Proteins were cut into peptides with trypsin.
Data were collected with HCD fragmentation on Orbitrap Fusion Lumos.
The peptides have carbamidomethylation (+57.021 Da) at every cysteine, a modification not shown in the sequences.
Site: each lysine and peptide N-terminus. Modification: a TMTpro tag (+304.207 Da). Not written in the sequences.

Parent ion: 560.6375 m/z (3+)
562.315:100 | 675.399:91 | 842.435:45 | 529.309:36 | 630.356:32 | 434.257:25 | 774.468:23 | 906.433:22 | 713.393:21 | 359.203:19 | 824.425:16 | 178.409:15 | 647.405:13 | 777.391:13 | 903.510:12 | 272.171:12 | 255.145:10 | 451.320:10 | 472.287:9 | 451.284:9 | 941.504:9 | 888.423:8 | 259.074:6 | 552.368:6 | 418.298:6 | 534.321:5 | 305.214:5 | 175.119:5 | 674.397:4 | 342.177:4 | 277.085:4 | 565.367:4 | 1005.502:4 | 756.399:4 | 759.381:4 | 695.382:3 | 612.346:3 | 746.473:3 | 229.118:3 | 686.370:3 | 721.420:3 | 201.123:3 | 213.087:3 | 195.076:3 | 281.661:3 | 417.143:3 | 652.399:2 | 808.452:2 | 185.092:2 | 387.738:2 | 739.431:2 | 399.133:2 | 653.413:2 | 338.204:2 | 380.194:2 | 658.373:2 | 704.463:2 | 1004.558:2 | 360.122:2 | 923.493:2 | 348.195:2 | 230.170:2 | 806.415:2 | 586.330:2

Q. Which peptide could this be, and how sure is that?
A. EQLVEM(+15.99)TGLSPR, 99%

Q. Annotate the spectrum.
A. 175.119 -> y1; 272.171 -> y2; 359.203 -> y3; 472.287 -> y4; 529.309 -> y5; 630.356 -> y6; 777.391 -> y7; 906.433 -> y8; 1005.502 -> y9; 434.257 -> b1; 562.315 -> b2; 675.399 -> b3; 774.468 -> b4; 903.510 -> b5; 255.145 -> y2-NH3; 342.177 -> y3-NH3; 612.346 -> y6-H2O; 713.393 -> y7-CH4SO; 759.381 -> y7-H2O; 380.194 -> y7-H2O++; 842.435 -> y8-CH4SO; 888.423 -> y8-H2O; 941.504 -> y9-CH4SO; 658.373 -> b3-NH3; 534.321 -> a2; 647.405 -> a3; 746.473 -> a4; 185.092 -> internal SP; 201.123 -> internal LS; 229.118 -> internal VE; 259.074 -> internal EM(+15.99)-H2O; 277.085 -> internal EM(+15.99); 305.214 -> tag ion

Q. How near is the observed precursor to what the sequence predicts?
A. Error in ppm: +1.3 (calculated m/z 560.6368).